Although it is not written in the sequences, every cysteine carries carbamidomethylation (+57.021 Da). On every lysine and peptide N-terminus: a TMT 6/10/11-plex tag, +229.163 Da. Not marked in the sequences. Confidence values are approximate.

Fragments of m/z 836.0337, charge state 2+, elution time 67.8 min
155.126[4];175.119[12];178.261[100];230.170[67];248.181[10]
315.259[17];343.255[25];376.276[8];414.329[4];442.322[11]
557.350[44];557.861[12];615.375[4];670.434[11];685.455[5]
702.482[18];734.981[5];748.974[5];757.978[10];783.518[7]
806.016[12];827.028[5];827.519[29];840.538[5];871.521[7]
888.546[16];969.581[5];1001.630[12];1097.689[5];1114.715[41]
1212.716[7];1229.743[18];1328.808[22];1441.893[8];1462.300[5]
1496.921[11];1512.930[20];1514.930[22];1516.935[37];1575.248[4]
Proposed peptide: LVDLLGEGLKR
Probability: 99%
Close rivals: none
Chemical formula: C70[13C]8H137N17[15N]2O20
Error: +1.9 ppm
Bond coverage: 8 of 10
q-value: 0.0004
Neutral mass: 1670.053 Da
Marked peaks: [(175.119, "y1"), (230.170, "intact tag"), (315.259, "a1"), (343.255, "b1"), (414.329, "a2"), (442.322, "b2"), (557.350, "b3"), (557.861, "y8++"), (615.375, "y9++"), (670.434, "b4"), (685.455, "y4-NH3"), (702.482, "y4"), (748.974, "b10++"), (783.518, "b5"), (827.028, "p-H2O++"), (827.519, "p-NH3++"), (840.538, "b6"), (871.521, "y6-NH3"), (888.546, "y6"), (969.581, "b7"), (1001.630, "y7"), (1097.689, "y8-NH3"), (1114.715, "y8"), (1212.716, "y9-NH3"), (1229.743, "y9"), (1328.808, "y10")]

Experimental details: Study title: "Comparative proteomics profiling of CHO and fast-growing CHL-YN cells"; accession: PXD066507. Sampled organism(s): Cricetulus griseus. The sample: tmt channels: CHO-K1-IgG cells, CHL-YN-IgG cells, lung tissue (triplicates); fraction: 23. The proteins had been digested by trypsin. Fragmentation by HCD; spectra measured on Orbitrap Fusion Lumos.